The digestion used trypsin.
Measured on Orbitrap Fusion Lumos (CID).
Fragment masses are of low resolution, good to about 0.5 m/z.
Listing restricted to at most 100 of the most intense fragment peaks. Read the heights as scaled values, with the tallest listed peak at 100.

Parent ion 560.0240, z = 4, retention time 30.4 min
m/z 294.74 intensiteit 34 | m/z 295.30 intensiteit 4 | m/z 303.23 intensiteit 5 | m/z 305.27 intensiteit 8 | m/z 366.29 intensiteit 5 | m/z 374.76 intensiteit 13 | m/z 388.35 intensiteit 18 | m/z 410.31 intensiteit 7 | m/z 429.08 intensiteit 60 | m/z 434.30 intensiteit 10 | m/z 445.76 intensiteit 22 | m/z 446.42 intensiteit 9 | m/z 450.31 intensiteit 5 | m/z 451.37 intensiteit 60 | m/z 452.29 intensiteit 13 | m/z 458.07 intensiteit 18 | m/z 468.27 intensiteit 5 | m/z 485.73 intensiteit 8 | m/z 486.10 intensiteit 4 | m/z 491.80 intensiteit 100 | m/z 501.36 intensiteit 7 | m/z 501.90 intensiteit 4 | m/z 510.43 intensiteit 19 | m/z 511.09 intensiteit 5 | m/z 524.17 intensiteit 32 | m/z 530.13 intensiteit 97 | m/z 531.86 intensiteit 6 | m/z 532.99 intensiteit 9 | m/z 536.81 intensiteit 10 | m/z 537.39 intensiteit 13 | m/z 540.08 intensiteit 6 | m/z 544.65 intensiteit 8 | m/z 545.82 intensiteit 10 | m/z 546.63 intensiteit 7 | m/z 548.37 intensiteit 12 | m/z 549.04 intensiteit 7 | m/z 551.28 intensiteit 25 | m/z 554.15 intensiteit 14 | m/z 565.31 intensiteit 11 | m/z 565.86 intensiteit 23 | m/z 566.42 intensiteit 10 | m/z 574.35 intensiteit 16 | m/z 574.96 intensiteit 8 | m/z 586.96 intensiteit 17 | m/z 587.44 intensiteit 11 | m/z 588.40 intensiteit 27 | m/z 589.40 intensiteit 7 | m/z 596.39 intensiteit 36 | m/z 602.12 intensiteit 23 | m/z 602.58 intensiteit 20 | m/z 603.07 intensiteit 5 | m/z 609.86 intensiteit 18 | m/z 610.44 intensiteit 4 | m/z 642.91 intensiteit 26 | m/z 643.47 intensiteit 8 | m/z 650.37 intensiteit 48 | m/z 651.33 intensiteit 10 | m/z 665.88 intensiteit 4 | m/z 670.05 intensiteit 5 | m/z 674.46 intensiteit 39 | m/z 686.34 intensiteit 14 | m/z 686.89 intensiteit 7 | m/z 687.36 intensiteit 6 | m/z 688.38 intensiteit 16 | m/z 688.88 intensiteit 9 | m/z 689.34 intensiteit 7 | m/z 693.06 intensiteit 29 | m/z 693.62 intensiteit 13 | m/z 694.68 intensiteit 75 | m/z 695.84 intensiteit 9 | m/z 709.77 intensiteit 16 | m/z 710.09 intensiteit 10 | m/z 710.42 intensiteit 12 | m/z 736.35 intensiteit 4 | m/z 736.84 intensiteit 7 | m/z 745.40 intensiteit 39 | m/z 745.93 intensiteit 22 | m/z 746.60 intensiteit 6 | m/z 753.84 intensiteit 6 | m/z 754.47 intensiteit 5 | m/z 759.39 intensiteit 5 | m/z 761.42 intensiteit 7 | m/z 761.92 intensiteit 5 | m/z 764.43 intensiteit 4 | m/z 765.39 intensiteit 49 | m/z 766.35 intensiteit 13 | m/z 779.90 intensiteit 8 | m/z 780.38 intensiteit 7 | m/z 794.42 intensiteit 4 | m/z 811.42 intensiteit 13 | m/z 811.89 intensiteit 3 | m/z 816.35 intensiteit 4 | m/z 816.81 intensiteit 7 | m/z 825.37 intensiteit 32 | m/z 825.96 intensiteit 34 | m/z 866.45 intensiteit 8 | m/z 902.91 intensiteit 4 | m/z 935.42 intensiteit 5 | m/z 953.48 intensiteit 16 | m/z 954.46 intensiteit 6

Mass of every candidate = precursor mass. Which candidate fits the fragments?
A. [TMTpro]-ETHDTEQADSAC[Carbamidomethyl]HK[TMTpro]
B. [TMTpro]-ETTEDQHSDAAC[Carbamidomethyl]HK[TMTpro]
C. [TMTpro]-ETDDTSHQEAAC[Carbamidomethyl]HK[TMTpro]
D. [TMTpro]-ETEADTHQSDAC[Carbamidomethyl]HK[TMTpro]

The answer is C.

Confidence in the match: 99%
Marked peaks: 491.80 (y10³⁺) | 530.13 (y11³⁺) | 451.37 (y1) | 429.08 (y8³⁺) | 765.39 (b4) | 650.37 (b3) | 674.46 (b9²⁺) | 745.40 (b11²⁺) | 596.39 (b13³⁺) | 294.74 (y2²⁺) | 825.37 (b12²⁺) | 588.40 (y2) | 642.91 (y8²⁺) | 510.43 (y6²⁺) | 609.86 (b8²⁺) | 709.77 (b10²⁺) | 574.35 (y7²⁺) | 953.48 (b6) | 686.34 (y9²⁺) | 452.29 (y1 isotope) | 766.35 (b4 isotope) | 545.82 (b7²⁺) | 651.33 (b3 isotope) | 434.30 (b1) | 866.45 (b5) | 589.40 (y2 isotope) | 954.46 (b6 isotope) | 935.42 (b6-H2O) | 794.42 (y11²⁺)